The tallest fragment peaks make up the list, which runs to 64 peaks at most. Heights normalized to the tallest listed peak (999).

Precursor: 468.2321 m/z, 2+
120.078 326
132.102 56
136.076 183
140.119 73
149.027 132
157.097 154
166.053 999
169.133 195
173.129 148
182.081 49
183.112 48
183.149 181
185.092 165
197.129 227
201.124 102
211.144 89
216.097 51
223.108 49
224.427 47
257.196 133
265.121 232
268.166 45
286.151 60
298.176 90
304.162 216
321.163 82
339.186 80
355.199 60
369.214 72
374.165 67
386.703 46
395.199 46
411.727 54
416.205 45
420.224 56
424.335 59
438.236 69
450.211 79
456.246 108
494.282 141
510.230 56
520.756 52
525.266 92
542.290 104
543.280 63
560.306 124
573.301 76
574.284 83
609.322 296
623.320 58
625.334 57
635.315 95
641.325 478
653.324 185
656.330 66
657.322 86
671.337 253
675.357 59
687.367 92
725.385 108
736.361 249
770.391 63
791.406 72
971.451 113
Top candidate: SPLGTSQVM[Oxidation] (very strong)
Mods: oxidation on M9
Elemental formula: C38H66N10O15S
Precursor error: +7.1 ppm
From protein: POU domain, class 2, transcription factor 1 (POU2F1, P14859)
Position in protein: 555-563
Protein's organism: Homo sapiens
Marked peaks: 157.10 a2, 166.05 y1, 185.09 b2, 201.12 y2-CH4SO, 265.12 y2, 268.17 PLG internal, 298.18 b3, 355.20 b4, 369.21 PLGT internal, 374.17 GTSQ internal, 438.24 b5-H2O, 456.25 b5, 525.27 b6-H2O, 543.28 b6, 574.28 y6-CH4SO, 653.32 b7-H2O, 671.34 b7, 687.37 y7-CH4SO

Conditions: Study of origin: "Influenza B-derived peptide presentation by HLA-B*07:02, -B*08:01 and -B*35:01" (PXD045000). The sample was obtained from Homo sapiens. The sample: strain: C1R.B*35:01; material: B-lymphoblastoid cells; genotype: transfected with HLA-B*35:01; treatment: uninfected; extract: HLA class I peptides immunopurified with W6/32 antibody; fraction: pool 3. The peptides went into the measurement without being digested by a protease. Data acquired on Q Exactive.